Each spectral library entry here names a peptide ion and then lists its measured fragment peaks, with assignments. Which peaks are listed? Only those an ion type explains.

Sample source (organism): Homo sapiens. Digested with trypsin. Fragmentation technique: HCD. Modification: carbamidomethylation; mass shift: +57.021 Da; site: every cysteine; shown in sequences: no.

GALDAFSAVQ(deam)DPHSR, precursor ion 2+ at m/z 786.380
1330.609 103 y12+
1215.586 138 y11+
1144.547 384 y10+
997.478 660 y9+
910.440 745 y8+
839.407 302 y7+
740.339 248 y6+
611.295 135 y5+
575.286 38 b6+
496.267 999 y4+
479.240 66 y4-NH3+
428.218 108 b5+
357.180 142 b4+
300.157 78 int. ALD
262.153 58 y2+
242.152 59 b3+
229.120 61 int. LD
175.120 42 y1+
129.067 43 b2+
Estimated confidence: 0.99

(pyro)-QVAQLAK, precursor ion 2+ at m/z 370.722
530.334 658 y5+
523.294 48 b5+
513.307 161 y5-NH3+
495.297 104 a5+
459.296 222 y4+
442.270 377 y4-NH3+
441.286 96 y4-H2O+
410.207 140 b4+
384.227 32 int. AQLA
382.212 37 a4+
331.237 617 y3+
313.189 147 int. AQL
299.174 169 int. VAQ
282.147 205 b3+
265.671 42 y5++
257.157 85 y5-NH3++
254.152 61 a3+
242.151 28 int. QL
218.152 510 y2+
211.109 124 b2+
201.125 23 y2-NH3+
200.141 62 y2-H2O+
200.105 427 int. AQ
185.131 30 int. LA
183.114 999 a2+
157.135 22 int. LA-CO
147.114 372 y1+
130.087 178 y1-NH3+
129.103 184 y1-H2O+
Estimated confidence: 0.99

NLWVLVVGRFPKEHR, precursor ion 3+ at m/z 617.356
811.964 999 y13++
803.454 63 y13-NH3++
718.925 657 y12++
669.391 608 y11++
666.369 32 y5+
612.850 201 y10++
563.317 121 y9++
513.781 85 y8++
513.282 44 b4+
414.212 209 b3+
312.177 173 y2+
286.155 38 int. WV
258.160 54 int. WV-CO
228.134 170 b2+
200.139 482 a2+
175.118 131 y1+
159.091 243 W immonium
120.081 96 F immonium
Estimated confidence: 0.99

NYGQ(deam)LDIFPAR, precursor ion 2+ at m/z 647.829
1017.547 701 y9+
999.528 39 y9-H2O+
960.521 118 y8+
942.517 36 y8-H2O+
831.477 408 y7+
718.393 540 y6+
701.364 34 y6-NH3+
603.365 853 y5+
490.281 564 y4+
473.257 57 y4-NH3+
447.157 43 b4-NH3+
350.136 48 int. YGQ(deam)
343.211 429 y3+
335.138 153 b3+
326.184 232 y3-NH3+
318.110 92 b3-NH3+
278.115 358 b2+
261.089 207 b2-NH3+
250.120 999 a2+
221.094 63 int. YG
187.073 44 int. GQ(deam)
175.120 266 y1+
169.098 58 int. PA
136.077 593 Y immonium
Estimated confidence: 0.99

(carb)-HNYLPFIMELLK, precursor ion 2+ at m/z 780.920
1380.747 135 y11+
1103.653 210 y9+
990.568 999 y8+
928.471 55 b7+
746.454 50 y6+
731.383 230 int. PFIMEL
633.364 146 y5+
618.295 183 int. PFIME
571.260 118 b4+
554.233 56 b4-NH3+
458.179 362 b3+
441.151 374 b3-NH3+
430.178 97 a3+
374.171 54 int. IME
358.212 68 int. LPF
295.115 268 b2+
278.087 109 b2-NH3+
245.129 66 int. PF
181.072 282 b1+
153.077 185 a1+
120.081 56 F immonium
Estimated confidence: 0.99